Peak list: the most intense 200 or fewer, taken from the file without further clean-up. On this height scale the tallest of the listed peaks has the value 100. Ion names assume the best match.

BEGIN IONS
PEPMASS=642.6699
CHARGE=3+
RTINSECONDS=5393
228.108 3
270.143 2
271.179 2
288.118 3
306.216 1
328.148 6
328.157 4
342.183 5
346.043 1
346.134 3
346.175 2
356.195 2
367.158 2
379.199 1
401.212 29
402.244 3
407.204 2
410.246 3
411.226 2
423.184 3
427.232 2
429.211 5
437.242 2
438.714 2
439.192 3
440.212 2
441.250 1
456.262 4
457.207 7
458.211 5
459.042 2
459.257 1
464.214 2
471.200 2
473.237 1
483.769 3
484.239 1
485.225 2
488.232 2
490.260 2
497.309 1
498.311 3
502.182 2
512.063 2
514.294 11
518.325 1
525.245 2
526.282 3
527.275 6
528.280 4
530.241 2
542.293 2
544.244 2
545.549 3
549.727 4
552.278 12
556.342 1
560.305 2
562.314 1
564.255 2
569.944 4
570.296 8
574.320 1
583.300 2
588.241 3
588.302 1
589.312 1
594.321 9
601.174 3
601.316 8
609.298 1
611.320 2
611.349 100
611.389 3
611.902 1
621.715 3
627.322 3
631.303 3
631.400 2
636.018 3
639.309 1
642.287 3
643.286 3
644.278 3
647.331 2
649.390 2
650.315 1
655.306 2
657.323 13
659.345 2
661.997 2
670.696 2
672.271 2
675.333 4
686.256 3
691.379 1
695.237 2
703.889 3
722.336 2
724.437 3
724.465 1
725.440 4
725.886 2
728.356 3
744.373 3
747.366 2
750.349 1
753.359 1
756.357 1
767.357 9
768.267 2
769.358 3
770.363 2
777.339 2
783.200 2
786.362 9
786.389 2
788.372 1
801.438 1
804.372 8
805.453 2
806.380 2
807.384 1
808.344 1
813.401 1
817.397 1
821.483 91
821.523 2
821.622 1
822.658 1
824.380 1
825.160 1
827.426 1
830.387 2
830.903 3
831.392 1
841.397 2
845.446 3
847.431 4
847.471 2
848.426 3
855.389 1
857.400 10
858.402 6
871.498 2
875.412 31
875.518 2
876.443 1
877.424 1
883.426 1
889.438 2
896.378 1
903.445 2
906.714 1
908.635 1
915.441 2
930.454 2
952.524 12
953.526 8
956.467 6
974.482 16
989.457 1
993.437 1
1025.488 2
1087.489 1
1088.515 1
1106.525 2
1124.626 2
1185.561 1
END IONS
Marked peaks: 288.118 SEA internal, 342.183 MPI internal, 346.175 a3, 401.212 y3, 402.244 y7-H2O 2+, 441.250 VMPI internal, 457.207 b4-H2O, 459.257 PFTL internal, 514.294 y4, 560.305 a5, 570.296 b5-H2O, 588.302 b5, 594.321 y5-NH3, 611.349 y5, 657.323 b6-H2O, 675.333 b6, 724.437 y6, 786.362 b7-H2O, 804.372 b7, 821.483 y7, 857.400 b8-H2O, 858.402 b8-H2O M+1, 875.412 b8, 952.524 y8, 953.526 y8 M+1, 956.467 b9-H2O, 974.482 b9
Rank 1: EPFTLSEAVMPIPLPER (99%)
Molecular formula: C88H140N20O26S; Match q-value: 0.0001; Observed mass: 1924.988 Da; Residues the ladder does not order: E1-L5, P15-R17

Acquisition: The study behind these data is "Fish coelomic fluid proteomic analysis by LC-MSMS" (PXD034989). The peptides result from digestion with trypsin. The instrument was timsTOF Pro.